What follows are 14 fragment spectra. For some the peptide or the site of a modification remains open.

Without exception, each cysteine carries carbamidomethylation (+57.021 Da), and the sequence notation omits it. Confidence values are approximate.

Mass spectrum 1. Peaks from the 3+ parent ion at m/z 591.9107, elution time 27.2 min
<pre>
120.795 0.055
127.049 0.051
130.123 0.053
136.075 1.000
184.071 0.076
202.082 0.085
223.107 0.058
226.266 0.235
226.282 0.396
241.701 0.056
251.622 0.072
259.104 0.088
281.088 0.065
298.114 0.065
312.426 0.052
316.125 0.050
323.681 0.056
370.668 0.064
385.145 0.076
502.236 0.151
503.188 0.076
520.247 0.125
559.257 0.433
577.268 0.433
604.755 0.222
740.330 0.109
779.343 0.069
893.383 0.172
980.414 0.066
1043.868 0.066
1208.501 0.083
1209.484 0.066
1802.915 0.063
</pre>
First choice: unknown

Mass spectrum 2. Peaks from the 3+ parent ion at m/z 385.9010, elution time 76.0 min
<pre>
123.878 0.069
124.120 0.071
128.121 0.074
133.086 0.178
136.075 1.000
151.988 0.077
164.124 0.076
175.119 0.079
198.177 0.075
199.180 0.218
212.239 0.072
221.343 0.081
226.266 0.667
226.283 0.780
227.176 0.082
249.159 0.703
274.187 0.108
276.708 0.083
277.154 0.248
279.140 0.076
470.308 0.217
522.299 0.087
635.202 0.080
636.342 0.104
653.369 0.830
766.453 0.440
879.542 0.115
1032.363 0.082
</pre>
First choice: LYLINS(-h2o)PVVR
Probability correct: 90%
Alternatives: -
Precursor error: -0.0 ppm; Cleavages seen: 6 of 9; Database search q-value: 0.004; Protein match: isoleucine--tRNA ligase (CHLRE_16g651750v5, A8J9F3); Position in protein: 649-658; Taxon: Chlamydomonas reinhardtii
Identified fragments: [(136.08, "immonium Y"), (653.37, "y6"), (249.16, "a2"), (766.45, "y7"), (277.15, "b2"), (199.18, "int LI-CO"), (470.31, "y4"), (879.54, "y8"), (274.19, "y2"), (636.34, "y6-NH3"), (522.30, "y5-NH3"), (227.18, "int LI"), (175.12, "y1")]

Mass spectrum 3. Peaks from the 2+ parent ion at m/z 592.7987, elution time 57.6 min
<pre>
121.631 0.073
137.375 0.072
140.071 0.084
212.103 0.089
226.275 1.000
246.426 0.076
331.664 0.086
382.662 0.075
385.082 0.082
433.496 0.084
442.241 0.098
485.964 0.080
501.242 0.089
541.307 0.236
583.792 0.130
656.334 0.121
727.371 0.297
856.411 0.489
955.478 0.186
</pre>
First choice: QTVEADVN(-nh3)GLR
Probability correct: 70%
Alternatives: another sequence or form [30%]
Identified fragments: [(856.41, "y8"), (727.37, "y7"), (541.31, "y5"), (955.48, "y9"), (583.79, "prec-H2O(2+)"), (656.33, "y6"), (442.24, "y4"), (212.10, "b2-H2O")]

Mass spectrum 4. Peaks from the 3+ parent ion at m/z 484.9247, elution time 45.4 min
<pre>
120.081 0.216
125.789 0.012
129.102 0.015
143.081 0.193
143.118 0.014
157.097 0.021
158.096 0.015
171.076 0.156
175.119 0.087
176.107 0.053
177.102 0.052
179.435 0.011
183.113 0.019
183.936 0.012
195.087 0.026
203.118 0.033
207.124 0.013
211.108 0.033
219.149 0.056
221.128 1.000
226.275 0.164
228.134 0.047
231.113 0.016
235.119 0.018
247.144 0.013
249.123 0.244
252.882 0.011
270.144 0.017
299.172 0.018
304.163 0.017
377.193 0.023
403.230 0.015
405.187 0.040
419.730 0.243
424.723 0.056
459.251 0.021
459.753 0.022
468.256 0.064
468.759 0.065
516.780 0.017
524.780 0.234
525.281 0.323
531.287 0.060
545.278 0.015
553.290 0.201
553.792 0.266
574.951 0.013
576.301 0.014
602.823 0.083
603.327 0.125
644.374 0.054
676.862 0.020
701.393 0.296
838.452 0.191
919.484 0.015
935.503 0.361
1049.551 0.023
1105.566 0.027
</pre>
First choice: TFVGP(ox)PHGIQVER
Probability correct: 75%
Alternatives: another sequence or form [25%]
Identified fragments: [(221.13, "a2"), (935.50, "y8"), (701.39, "y6"), (553.79, "y10(2+) 13C"), (249.12, "b2"), (419.73, "y7(2+)"), (524.78, "y9(2+)"), (120.08, "immonium F"), (553.29, "y10(2+)"), (143.08, "int GP(ox)-CO"), (838.45, "y7"), (171.08, "int GP(ox)"), (175.12, "y1"), (602.82, "y11(2+)"), (468.76, "y8(2+) 13C"), (468.26, "y8(2+)"), (531.29, "y4"), (219.15, "int FV-CO"), (644.37, "y5"), (228.13, "int QV"), (405.19, "int GP(ox)PH"), (211.11, "int P(ox)P"), (1105.57, "y10"), (195.09, "int HG"), (459.75, "y8-H2O(2+) 13C"), (459.25, "y8-H2O(2+)"), (157.10, "int VG"), (183.11, "int P(ox)P-CO"), (235.12, "int PH"), (299.17, "int GIQ"), (304.16, "y2"), (270.14, "int VGP(ox)"), (231.11, "b2-H2O"), (403.23, "y3"), (129.10, "int VG-CO"), (207.12, "int PH-CO"), (247.14, "int FV")]

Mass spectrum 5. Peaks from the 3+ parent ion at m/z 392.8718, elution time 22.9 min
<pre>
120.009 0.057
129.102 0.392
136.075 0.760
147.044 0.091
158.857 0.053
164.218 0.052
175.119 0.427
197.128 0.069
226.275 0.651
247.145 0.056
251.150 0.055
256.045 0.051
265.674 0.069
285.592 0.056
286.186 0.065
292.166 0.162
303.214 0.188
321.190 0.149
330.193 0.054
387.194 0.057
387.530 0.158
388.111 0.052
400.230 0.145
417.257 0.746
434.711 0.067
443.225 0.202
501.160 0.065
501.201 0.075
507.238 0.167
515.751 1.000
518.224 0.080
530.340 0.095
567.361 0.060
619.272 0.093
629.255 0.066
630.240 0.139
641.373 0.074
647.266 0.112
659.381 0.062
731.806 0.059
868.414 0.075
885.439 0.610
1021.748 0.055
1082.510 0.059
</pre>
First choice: KYED(-h2o)EINKR
Probability correct: 45%
Alternatives: KYE(-h2o)DEINKR [40%]
Positional isomers that this scan does not fully resolve.
Identified fragments (first sequence): [(515.75, "y8-H2O(2+)"), (136.08, "immonium Y"), (417.26, "y3"), (885.44, "y7"), (175.12, "y1"), (443.23, "y7(2+)"), (303.21, "y2"), (292.17, "b2"), (321.19, "y5-H2O(2+)"), (400.23, "y3-NH3"), (630.24, "b5-NH3"), (647.27, "b5"), (530.34, "y4"), (619.27, "a5"), (518.22, "b4"), (868.41, "y7-NH3"), (501.20, "b4-NH3"), (641.37, "y5-H2O"), (265.67, "y4(2+)"), (434.71, "y7-NH3(2+)"), (629.26, "b5-H2O"), (286.19, "y2-NH3"), (659.38, "y5"), (387.19, "prec-NH3(3+)"), (330.19, "y5(2+)")]

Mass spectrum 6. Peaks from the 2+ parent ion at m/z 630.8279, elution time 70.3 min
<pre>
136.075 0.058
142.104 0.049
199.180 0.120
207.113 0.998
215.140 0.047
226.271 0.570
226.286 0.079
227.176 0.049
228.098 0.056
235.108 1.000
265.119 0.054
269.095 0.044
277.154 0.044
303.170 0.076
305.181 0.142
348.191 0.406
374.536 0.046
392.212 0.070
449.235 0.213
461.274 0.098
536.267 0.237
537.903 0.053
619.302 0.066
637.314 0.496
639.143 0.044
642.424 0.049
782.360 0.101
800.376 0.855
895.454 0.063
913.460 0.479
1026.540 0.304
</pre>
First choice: SFLLYTSGSTGK
Probability correct: 99%
Alternatives: -
Precursor error: +1.2 ppm; Cleavages seen: 8 of 11; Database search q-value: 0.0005; Protein match: Acetyl-coenzyme A synthetase (CHLRE_07g353450v5, A8JFR9); Position in protein: 276-287; Taxon: Chlamydomonas reinhardtii
Identified fragments: [(235.11, "b2"), (207.11, "a2"), (800.38, "y8"), (637.31, "y7"), (913.46, "y9"), (348.19, "b3"), (1026.54, "y10"), (536.27, "y6"), (449.24, "y5"), (305.18, "y3"), (199.18, "int LL-CO"), (782.36, "y8-H2O"), (461.27, "b4"), (392.21, "y4"), (619.30, "y7-H2O"), (895.45, "y9-H2O"), (136.08, "immonium Y"), (265.12, "int YT"), (227.18, "int LL"), (277.15, "int LY")]

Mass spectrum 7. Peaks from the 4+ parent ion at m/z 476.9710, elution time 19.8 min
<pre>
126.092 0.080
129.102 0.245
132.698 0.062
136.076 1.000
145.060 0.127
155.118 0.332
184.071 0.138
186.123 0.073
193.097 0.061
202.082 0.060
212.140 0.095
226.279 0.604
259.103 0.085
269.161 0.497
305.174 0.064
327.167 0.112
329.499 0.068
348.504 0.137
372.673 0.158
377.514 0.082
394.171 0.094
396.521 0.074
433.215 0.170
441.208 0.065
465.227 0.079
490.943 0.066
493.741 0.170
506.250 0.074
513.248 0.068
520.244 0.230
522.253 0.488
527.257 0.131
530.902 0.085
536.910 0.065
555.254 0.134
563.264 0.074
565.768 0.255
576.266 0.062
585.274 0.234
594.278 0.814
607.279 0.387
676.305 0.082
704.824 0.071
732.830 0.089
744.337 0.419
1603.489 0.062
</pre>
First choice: GGSIS(-h2o)GGGYGSGGGKHSSGGGSR
Probability correct: 75%
Alternatives: GGS(-h2o)ISGGGYGSGGGKHSSGGGSR [5%]; another sequence or form [20%]
Positional isomers that this scan does not fully resolve.
Protein match: Keratin, type II cytoskeletal 2 epidermal (KRT2, P35908); Position in protein: 581-603; Taxon: Homo sapiens
Identified fragments (first sequence): [(136.08, "immonium Y"), (594.28, "y14(2+)"), (522.25, "y12(2+)"), (744.34, "y8"), (607.28, "y7"), (565.77, "y13(2+)"), (585.27, "y14-H2O(2+)"), (520.24, "y6"), (433.22, "y5"), (493.74, "y11(2+)"), (372.67, "y8(2+)"), (184.07, "b3-H2O"), (348.50, "y12(3+)"), (555.25, "b8"), (527.26, "a8"), (145.06, "int GS"), (327.17, "int GSIS(-h2o)"), (732.83, "y17(2+)"), (259.10, "int GSGG"), (530.90, "y19(3+)"), (377.51, "y13(3+)"), (465.23, "y10(2+)"), (396.52, "y14(3+)"), (186.12, "int GK"), (329.50, "y11(3+)"), (513.25, "y12-H2O(2+)"), (441.21, "b6"), (202.08, "b3")]

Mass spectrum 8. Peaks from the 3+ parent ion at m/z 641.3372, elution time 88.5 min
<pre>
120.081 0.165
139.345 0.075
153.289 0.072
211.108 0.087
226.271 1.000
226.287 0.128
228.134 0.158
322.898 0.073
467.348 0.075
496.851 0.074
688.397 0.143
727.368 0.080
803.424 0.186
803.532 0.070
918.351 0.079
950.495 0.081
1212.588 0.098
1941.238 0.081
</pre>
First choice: VQQLLQDFFN(deam)GKELNK
Probability correct: 90%
Alternatives: -
Precursor error: -2.5 ppm; Cleavages seen: 6 of 15; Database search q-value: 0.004
Identified fragments: [(803.42, "y7"), (120.08, "immonium F"), (228.13, "b2"), (688.40, "y6"), (1212.59, "y10"), (211.11, "b2-NH3"), (950.50, "y8"), (727.37, "y12(2+)")]

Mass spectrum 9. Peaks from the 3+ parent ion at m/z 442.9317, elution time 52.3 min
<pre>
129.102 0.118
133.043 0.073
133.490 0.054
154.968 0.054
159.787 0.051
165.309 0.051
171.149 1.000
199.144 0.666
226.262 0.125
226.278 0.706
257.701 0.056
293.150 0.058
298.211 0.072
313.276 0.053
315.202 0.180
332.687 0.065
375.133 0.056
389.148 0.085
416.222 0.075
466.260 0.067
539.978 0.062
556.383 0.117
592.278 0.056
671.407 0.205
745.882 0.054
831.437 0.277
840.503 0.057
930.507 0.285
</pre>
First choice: VVVVVCN(deam)LKPAK
Probability correct: 99%
Alternatives: -
Precursor error: -0.6 ppm; Cleavages seen: 7 of 11; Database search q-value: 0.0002; Protein match: tRNA-binding domain-containing protein (CHLRE_03g145967v5, A0A2K3DVD7); Position in protein: 337-348; Taxon: Chlamydomonas reinhardtii
Identified fragments: [(171.15, "a2"), (199.14, "b2"), (930.51, "y8"), (831.44, "y7"), (671.41, "y6"), (315.20, "y3"), (129.10, "y1-H2O"), (556.38, "y5"), (389.15, "int CN(deam)L"), (416.22, "y7(2+)"), (133.04, "immonium C(cam)"), (298.21, "b3"), (375.13, "int VCN(deam)")]

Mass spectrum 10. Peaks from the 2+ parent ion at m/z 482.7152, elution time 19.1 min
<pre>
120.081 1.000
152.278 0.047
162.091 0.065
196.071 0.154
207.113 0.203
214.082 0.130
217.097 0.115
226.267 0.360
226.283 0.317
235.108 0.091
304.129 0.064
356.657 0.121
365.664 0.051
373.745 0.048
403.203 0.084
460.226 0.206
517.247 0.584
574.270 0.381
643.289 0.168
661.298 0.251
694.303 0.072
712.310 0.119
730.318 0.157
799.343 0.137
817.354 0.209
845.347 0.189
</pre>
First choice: FSSS(-h2o)GGGGGGGR
Probability correct: 50%
Alternatives: FSS(-h2o)SGGGGGGGR [40%]
Positional isomers that this scan does not fully resolve.
Protein match: Keratin, type I cytoskeletal 9 (KRT9, P35527); Position in protein: 35-46; Taxon: Homo sapiens
Identified fragments (first sequence): [(120.08, "immonium F"), (517.25, "y7"), (574.27, "y8"), (817.35, "y11"), (460.23, "y6"), (207.11, "a2"), (643.29, "y9"), (730.32, "y10"), (196.07, "int SS(-h2o)G-H2O"), (799.34, "y11-H2O"), (214.08, "int SS(-h2o)G"), (356.66, "y10-H2O(2+)"), (712.31, "y10-H2O"), (217.10, "b2-H2O"), (235.11, "b2"), (403.20, "y5"), (304.13, "b3-H2O"), (365.66, "y10(2+)")]

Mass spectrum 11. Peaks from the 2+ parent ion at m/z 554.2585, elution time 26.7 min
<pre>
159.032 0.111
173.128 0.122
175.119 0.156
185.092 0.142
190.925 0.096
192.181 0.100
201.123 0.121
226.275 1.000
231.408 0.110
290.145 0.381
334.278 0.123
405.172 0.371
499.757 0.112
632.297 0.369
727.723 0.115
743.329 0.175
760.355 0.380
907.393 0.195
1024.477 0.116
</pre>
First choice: VTM(ox)QNLN(deam)DR
Probability correct: 99%
Alternatives: -
Precursor error: -0.2 ppm; Cleavages seen: 6 of 8; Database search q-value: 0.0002
Identified fragments: [(290.15, "y2"), (760.36, "y6"), (405.17, "y3"), (632.30, "y5"), (907.39, "y7"), (743.33, "y6-NH3"), (175.12, "y1"), (173.13, "a2"), (201.12, "b2")]

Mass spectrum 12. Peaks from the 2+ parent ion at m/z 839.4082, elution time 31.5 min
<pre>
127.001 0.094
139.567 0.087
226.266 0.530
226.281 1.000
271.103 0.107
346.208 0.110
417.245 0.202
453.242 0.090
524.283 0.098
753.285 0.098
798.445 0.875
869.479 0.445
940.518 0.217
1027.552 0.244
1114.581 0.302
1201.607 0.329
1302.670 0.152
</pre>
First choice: GGSSSTSSSAAPAAAAAAGAK
Probability correct: 90%
Alternatives: -
Precursor error: +3.2 ppm; Cleavages seen: 9 of 20; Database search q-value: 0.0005; Protein match: Uncharacterized protein (CHLRE_09g390282v5, A0A2K3DE33); Position in protein: 380-400; Taxon: Chlamydomonas reinhardtii; Termini: one end was not made by the enzyme
Identified fragments: [(798.45, "y10"), (869.48, "y11"), (1201.61, "y15"), (1114.58, "y14"), (1027.55, "y13"), (940.52, "y12"), (417.25, "y5"), (1302.67, "y16"), (346.21, "y4"), (271.10, "b4-H2O"), (453.24, "int PAAAAA")]

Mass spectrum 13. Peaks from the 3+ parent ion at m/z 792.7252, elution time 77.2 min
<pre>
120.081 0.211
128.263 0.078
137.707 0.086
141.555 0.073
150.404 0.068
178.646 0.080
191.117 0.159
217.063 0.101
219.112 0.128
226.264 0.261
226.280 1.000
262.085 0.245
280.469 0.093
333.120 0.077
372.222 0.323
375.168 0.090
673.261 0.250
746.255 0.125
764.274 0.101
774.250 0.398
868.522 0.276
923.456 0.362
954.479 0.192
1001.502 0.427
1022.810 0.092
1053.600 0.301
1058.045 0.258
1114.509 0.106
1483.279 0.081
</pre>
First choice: M(ox)NLGVGAYRDDN(deam)GQPVVLDAVR
Probability correct: 55%
Alternatives: another sequence or form [45%]
Identified fragments: [(1001.50, "y19(2+)"), (923.46, "y17(2+)"), (1053.60, "y10"), (868.52, "y8"), (1058.05, "y20(2+)"), (262.09, "b2"), (375.17, "b3")]

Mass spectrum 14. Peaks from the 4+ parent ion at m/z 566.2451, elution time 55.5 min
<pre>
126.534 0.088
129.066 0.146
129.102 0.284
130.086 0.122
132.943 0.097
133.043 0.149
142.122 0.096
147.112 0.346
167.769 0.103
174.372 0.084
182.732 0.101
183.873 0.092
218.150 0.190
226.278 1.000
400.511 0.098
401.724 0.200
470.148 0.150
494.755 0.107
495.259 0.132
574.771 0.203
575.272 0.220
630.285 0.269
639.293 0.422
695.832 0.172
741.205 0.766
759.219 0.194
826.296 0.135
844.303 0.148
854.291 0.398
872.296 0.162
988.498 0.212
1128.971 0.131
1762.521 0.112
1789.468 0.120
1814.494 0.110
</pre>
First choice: no peptide assigned

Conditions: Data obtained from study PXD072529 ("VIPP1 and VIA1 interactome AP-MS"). Organisms in this study: Synechocystis sp. PCC 6803 and Chlamydomonas reinhardtii. Sample details: extract: co-immunoprecipitation eluate, in-gel trypsin digest. Protease for the digest: trypsin. The peptide ions were fragmented by HCD.